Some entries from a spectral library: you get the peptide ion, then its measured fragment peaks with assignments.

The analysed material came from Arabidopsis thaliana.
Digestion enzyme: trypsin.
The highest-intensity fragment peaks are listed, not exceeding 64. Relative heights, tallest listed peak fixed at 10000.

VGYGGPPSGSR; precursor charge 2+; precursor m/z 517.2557
(141.0651, 201)
(143.1172, 123)
(147.1118, 200)
(155.0802, 126) <int(GP)>
(157.0970, 139) <b2>
(158.0917, 170) <y1-NH3>
(159.0919, 145)
(175.1182, 660) <y1>
(185.0905, 171) <int(PS)>
(193.0966, 1116) <int(GY-CO)>
(199.1097, 144)
(201.1232, 322)
(218.1472, 151)
(221.0925, 346) <int(GY)>
(228.1325, 205)
(272.1727, 175)
(278.1122, 387) <int(GYG)>
(288.2019, 186)
(300.6564, 1742) <y6^2>
(319.1703, 316) <y3>
(332.1596, 182)
(335.1326, 280) <int(GYGG)>
(373.2074, 1179)
(377.1826, 222) <b4>
(406.2049, 1125) <y4>
(430.2146, 355)
(439.2105, 277) <y9^2>
(460.2509, 289)
(465.2896, 221)
(503.2546, 2336) <y5>
(569.3215, 242)
(583.2836, 226) <y6-NH3>
(600.3065, 3472) <y6>
(645.1910, 299)
(650.3137, 813)
(657.3157, 488)
(657.3299, 3191) <y7>
(677.2953, 278)
(714.3509, 10000) <y8>
(749.3804, 463)
(877.4185, 1313) <y9>
(881.0099, 249)
(934.4325, 4207) <y10>
Reliability: 99%

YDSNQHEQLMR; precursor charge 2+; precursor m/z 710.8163
(159.1121, 295)
(175.1183, 2681) <y1>
(202.0810, 254) <int(SN)>
(207.1117, 291)
(233.0913, 645)
(249.0976, 528) <int(HE-H2O)>
(251.1017, 1434) <a2>
(267.1071, 231) <int(HE)>
(279.0988, 2644) <b2>
(289.1316, 274) <y2-NH3>
(306.1576, 1865) <y2>
(313.1137, 218)
(317.1074, 258) <int(DSN)>
(330.1409, 274) <int(SNQ)>
(348.1190, 229) <b3-H2O>
(366.1292, 635) <b3>
(407.2027, 1488) <y6^2>
(419.2418, 1807) <y3>
(462.1664, 462) <b4-H2O>
(462.2253, 659) <y7-H2O^2>
(462.7229, 1733) <y7-NH3^2>
(480.1695, 337) <b4>
(497.1946, 761)
(510.7321, 282)
(511.2305, 732)
(519.7424, 250) <y8-NH3^2>
(528.2547, 1110) <y8^2>
(530.2734, 522) <y4-NH3>
(547.2994, 3633) <y4>
(562.7649, 720) <y9-H2O^2>
(563.2632, 1998) <y9-NH3^2>
(571.7719, 7065) <y9^2>
(591.2084, 320) <b5-NH3>
(603.2462, 250)
(608.2304, 983) <b5>
(620.7730, 1411) <y10-NH3^2>
(625.7631, 239)
(629.2827, 3481) <y10^2>
(634.7690, 843)
(647.3463, 347)
(658.3329, 662) <y5-H2O>
(676.3409, 6948) <y5>
(693.2917, 1403)
(702.3027, 5874) <parent-NH3^2>
(717.2901, 787) <a6>
(728.2681, 275) <b6-NH3>
(745.2884, 1101) <b6>
(796.3823, 618) <y6-NH3>
(813.4001, 10000) <y6>
(818.3958, 2568)
(823.3730, 309)
(874.3303, 1085) <b7>
(919.4477, 342)
(924.4381, 1311) <y7-NH3>
(941.4613, 2896) <y7>
(1002.3793, 384) <b8>
(1055.5005, 1205) <y8>
(1115.4677, 793) <b9>
(1125.5083, 354) <y9-NH3>
(1142.5315, 2791) <y9>
(1246.5143, 282) <b10>
(1257.5549, 1044) <y10>
(1268.5239, 287)
(1391.1160, 235)
Reliability: 99%

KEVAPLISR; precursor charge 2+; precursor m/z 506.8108
(146.0599, 858)
(147.1128, 2477)
(153.2306, 432)
(159.0766, 1399)
(175.1188, 1627) <y1>
(187.0716, 516)
(197.1305, 562)
(199.1809, 787)
(207.1130, 2173)
(211.1205, 891)
(222.1248, 659)
(233.1652, 820)
(235.1070, 844)
(235.1441, 2166)
(240.1353, 1796) <b2-H2O>
(241.1180, 503) <b2-NH3>
(245.1248, 699) <y2-NH3>
(251.0949, 814)
(258.1438, 780) <b2>
(262.1516, 1105) <y2>
(283.1076, 618)
(317.1585, 958)
(329.1817, 740)
(345.6643, 1221)
(357.2117, 1061) <b3>
(428.2518, 1035) <b4>
(434.2549, 1340) <y8-NH3^2>
(487.4366, 641)
(498.2990, 912) <parent-NH3^2>
(533.2385, 1215)
(560.3215, 2993)
(585.3741, 7349) <y5>
(593.2636, 836)
(608.8492, 4702)
(636.2790, 1825)
(637.2867, 3167)
(656.4066, 5562) <y6>
(690.3236, 1136)
(750.3696, 2147)
(751.3688, 3918)
(755.4771, 10000) <y7>
(777.3564, 1854)
(836.4565, 1148)
(884.5226, 7866) <y8>
(928.4114, 2310)
Reliability: 99%

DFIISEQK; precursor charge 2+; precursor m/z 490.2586
(147.0650, 303)
(147.1129, 663) <y1>
(159.0921, 269)
(172.0751, 236)
(172.4235, 172)
(173.1282, 377) <int(IS-CO)>
(175.1029, 1135)
(175.9823, 170)
(177.1127, 196)
(179.0311, 150)
(183.1493, 339)
(184.4920, 157)
(188.0703, 715)
(190.0865, 295)
(191.1172, 427)
(199.1806, 540) <int(II-CO)>
(201.1237, 346) <int(IS)>
(217.0986, 462)
(218.0813, 171)
(221.1294, 456)
(227.1762, 274) <int(II)>
(235.1078, 10000) <a2>
(240.1346, 291)
(244.1662, 332)
(255.1447, 267)
(258.1449, 1550) <y2-NH3>
(263.1027, 4390) <b2>
(275.1717, 1549) <y2>
(296.7053, 210)
(345.1384, 392) <int(SEQ)>
(363.1096, 316)
(369.1813, 264)
(376.1871, 918) <b3>
(386.2037, 777) <y3-H2O>
(441.1712, 345)
(473.2374, 473) <y4-H2O>
(504.2648, 328)
(540.2418, 393)
(562.4377, 296)
(584.3462, 350)
(586.3209, 565) <y5-H2O>
(604.3303, 5815) <y5>
(619.3625, 442)
(642.3234, 306)
(661.3084, 352)
(664.3875, 293)
(717.4139, 5234) <y6>
(734.3945, 635)
(760.3746, 363)
Reliability: 95%

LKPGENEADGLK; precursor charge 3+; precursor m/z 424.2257
(141.0650, 602)
(143.1171, 678)
(147.1119, 7451) <y1>
(155.0806, 3228) <int(PG)>
(159.0754, 1039) <int(GE-CO)>
(173.0912, 548)
(175.1181, 1323)
(187.0704, 1229) <int(GE)>
(197.1642, 518)
(226.0929, 1254)
(229.0935, 599)
(233.1631, 731)
(242.1855, 2397) <b2>
(244.0917, 2610) <int(EN)>
(244.2229, 518)
(256.1288, 911)
(260.1958, 2498) <y2>
(266.0733, 598)
(277.8322, 505)
(284.1230, 2559) <int(PGE)>
(298.1012, 593)
(301.1174, 673)
(311.1692, 847) <b6-H2O^2>
(315.1262, 597) <int(NEA)>
(317.2161, 9482) <y3>
(329.1796, 651)
(355.1218, 892)
(370.0898, 1060)
(381.1408, 2426)
(398.1672, 3701) <int(PGEN)>
(415.2226, 697)
(432.2432, 8198) <y4>
(435.2006, 3560)
(485.4311, 723)
(488.0274, 670)
(491.2802, 854)
(499.2135, 989)
(503.2802, 10000) <y5>
(506.7352, 1077) <y10-NH3^2>
(510.1805, 1304)
(515.2443, 7363) <y10^2>
(527.2097, 2588) <int(PGENE)>
(537.2261, 1031)
(548.2858, 3013)
(561.7737, 854)
(565.6547, 735)
(570.2831, 1448) <y11-H2O^2>
(576.4321, 732)
(579.2912, 1124) <y11^2>
(589.2932, 2327)
(619.3236, 1611)
(622.3151, 873) <b6-NH3>
(632.3204, 4321) <y6>
(661.3816, 1625)
(690.7233, 796)
(713.2670, 1337)
(736.3545, 2891)
(746.3680, 2299) <y7>
(752.3705, 1068)
(759.3680, 791)
(768.3708, 1014)
(898.3995, 918)
(915.4074, 2683) <y9-NH3>
(932.4304, 9976) <y9>
Reliability: 99%